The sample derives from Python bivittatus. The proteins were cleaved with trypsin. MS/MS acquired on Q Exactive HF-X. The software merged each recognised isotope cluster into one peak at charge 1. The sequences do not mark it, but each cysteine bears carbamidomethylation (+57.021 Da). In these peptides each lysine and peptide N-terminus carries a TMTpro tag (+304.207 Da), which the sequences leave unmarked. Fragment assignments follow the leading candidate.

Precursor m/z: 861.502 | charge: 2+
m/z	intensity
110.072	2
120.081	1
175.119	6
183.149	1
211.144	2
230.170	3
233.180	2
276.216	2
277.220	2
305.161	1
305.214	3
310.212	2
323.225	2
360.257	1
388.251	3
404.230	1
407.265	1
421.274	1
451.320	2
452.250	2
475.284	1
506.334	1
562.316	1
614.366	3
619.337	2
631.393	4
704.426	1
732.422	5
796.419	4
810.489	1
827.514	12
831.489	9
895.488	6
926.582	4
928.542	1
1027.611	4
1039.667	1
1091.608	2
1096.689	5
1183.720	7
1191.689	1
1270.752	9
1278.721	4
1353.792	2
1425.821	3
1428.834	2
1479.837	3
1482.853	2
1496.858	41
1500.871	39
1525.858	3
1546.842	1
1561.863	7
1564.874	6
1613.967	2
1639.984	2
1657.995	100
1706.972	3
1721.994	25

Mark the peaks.
175.119 -> y1, 631.393 -> y5, 827.514 -> y7, 926.582 -> y8, 1039.667 -> y9, 1096.689 -> y10, 1183.720 -> y11, 1270.752 -> y12, 452.250 -> b1, 796.419 -> b5, 895.488 -> b6, 1091.608 -> b8, 305.161 -> y2-NH3, 404.230 -> y3-NH3, 614.366 -> y5-NH3, 810.489 -> y7-NH3, 475.284 -> b2-CH4SO, 562.316 -> b3-CH4SO, 619.337 -> b4-CH4SO, 732.422 -> b5-CH4SO, 831.489 -> b6-CH4SO, 928.542 -> b7-CH4SO, 1027.611 -> b8-CH4SO, 1721.994 -> precursor, 120.081 -> immonium F, 305.214 -> intact tag

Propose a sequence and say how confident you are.
1) M(ox)SSGLVPVPIVFR (prob. 0.99)

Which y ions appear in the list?
y1, y5, y7, y8, y9, y10, y11 and y12.

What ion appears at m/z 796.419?
At m/z 796.419 the ion is b5, which denotes the first 5 residues (MSSGL), charge 1+.